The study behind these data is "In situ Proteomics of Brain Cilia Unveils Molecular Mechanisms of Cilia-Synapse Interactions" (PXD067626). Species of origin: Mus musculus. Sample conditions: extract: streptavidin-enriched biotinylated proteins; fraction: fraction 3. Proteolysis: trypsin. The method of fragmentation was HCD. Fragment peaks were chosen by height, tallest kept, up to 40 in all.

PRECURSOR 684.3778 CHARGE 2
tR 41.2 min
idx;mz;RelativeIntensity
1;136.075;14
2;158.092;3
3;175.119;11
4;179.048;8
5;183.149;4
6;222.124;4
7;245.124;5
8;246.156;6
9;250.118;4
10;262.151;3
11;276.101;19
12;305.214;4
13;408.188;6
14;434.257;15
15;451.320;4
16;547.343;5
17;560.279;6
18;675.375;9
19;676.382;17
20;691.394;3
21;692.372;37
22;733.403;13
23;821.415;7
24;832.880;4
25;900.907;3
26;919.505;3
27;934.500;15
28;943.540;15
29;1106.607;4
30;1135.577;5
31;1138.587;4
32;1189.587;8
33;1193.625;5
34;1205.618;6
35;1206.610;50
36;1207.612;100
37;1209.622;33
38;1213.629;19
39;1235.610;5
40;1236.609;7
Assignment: [TMTpro]-ELEGPIYSR (prob. 0.99)
Calculated mass: 1366.7417 Da; Error: -0.5 ppm; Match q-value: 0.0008; Protein's organism: Mus musculus; Observed mass: 1366.741 Da
Annotated peaks:
136.075  imm. Y
158.092  y(1)-NH3
175.119  y(1)
245.124  y(2)-NH3
262.151  y(2)
305.214  cleaved tag
408.188  y(3)-NH3
434.257  b(1)
547.343  b(2)
675.375  precursor-H2O^2+
676.382  b(3)
692.372  y(6)
733.403  b(4)
821.415  y(7)
934.500  y(8)
943.540  b(6)
1106.607  b(7)